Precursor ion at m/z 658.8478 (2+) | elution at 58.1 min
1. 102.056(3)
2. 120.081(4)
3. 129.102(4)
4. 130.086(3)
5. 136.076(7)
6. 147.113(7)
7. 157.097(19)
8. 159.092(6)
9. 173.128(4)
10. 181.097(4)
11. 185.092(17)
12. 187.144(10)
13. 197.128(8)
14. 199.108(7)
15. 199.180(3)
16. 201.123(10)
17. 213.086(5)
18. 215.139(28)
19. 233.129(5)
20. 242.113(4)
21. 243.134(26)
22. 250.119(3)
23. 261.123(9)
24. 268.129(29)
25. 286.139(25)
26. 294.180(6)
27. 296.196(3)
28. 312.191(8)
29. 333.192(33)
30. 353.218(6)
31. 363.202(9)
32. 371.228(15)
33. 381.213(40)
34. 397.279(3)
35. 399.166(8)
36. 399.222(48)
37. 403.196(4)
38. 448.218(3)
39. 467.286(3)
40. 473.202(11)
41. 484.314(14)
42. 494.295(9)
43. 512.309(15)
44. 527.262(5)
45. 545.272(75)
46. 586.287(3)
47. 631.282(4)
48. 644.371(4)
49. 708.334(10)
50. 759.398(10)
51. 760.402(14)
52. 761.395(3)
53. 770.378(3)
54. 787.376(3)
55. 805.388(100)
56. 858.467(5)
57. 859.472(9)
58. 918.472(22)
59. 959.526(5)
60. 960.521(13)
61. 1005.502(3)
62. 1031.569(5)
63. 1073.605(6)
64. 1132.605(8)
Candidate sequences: {"SPTLIPYPDWK": "99%"}
PTMs: none; Monoisotopic mass: 1315.6812 Da; Error: -0.1 ppm; Matched intensity: 79%; Source protein: Yellow-c (PSYICH_LOCUS15065, A0A9P0D719); Stretches of unproven order: S1-P2
Peak identities: {"129.102": "y1-H2O+", "130.086": "y1-NH3+", "136.076": "imm Y", "147.113": "y1+", "157.097": "a2+", "159.092": "imm W", "181.097": "internal-PT-H2O", "185.092": "b2+", "187.144": "internal-TL-CO", "197.128": "internal-TL-H2O", "199.108": "internal-PT", "213.086": "internal-PD", "215.139": "internal-TL", "233.129": "internal-PY-CO", "261.123": "internal-PY", "268.129": "b3-H2O+", "286.139": "b3+", "294.180": "internal-PTL-H2O", "312.191": "internal-PTL", "333.192": "y2+", "371.228": "a4+", "381.213": "b4-H2O+", "399.166": "internal-PDW", "399.222": "b4+", "403.196": "y6++", "448.218": "y3+", "473.202": "internal-PYPD", "484.314": "a5+", "494.295": "b5-H2O+", "512.309": "b5+", "527.262": "y4-H2O+", "545.272": "y4+", "708.334": "y5+", "787.376": "y6-H2O+", "805.388": "y6+", "918.472": "y7+", "1132.605": "y9+"}

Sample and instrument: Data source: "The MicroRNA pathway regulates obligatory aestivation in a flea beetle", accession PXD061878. Sample: Psylliodes chrysocephalus. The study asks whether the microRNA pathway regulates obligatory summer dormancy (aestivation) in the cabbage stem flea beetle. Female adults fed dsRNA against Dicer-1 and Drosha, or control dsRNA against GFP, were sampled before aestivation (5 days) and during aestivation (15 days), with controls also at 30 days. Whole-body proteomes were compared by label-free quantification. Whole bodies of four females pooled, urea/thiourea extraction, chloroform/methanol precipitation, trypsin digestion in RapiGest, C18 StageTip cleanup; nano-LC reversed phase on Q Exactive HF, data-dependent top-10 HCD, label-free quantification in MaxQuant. Sample conditions: material: whole body, adult females (pool of 4). The digestion used trypsin. Peptides were fragmented with HCD.